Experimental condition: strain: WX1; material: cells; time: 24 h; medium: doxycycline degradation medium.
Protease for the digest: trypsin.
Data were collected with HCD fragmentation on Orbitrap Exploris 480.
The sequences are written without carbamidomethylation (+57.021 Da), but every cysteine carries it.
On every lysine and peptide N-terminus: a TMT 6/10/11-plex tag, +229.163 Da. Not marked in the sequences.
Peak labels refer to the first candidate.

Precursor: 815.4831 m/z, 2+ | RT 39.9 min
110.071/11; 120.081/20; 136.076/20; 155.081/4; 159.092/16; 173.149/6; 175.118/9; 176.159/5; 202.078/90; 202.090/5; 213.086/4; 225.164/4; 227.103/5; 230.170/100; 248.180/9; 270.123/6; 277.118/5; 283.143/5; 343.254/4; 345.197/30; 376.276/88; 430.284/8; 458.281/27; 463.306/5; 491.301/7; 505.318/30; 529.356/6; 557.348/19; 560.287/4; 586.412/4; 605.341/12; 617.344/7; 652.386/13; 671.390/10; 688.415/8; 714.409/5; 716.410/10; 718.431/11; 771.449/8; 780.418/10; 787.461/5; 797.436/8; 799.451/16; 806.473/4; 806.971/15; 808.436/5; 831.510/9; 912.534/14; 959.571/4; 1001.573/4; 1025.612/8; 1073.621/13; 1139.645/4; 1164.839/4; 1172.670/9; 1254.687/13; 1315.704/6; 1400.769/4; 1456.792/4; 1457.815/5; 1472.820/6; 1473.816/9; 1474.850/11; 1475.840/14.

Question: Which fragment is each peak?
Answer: 230.170 = whole tag, 376.276 = y1, 345.197 = b1, 458.281 = b2, 557.348 = b3, 799.451 = b5, 806.971 = parent-NH3(2+), 912.534 = b6, 1254.687 = b9, 1073.621 = y7, 605.341 = y3, 718.431 = y4, 671.390 = b4, 1172.670 = y8, 831.510 = y5, 771.449 = a5, 430.284 = a2, 1025.612 = b7, 491.301 = y2, 529.356 = a3, 959.571 = y6, 1139.645 = b8, 806.473 = parent-H2O(2+)

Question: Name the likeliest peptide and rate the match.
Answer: DLVNQLLNDK [0.99]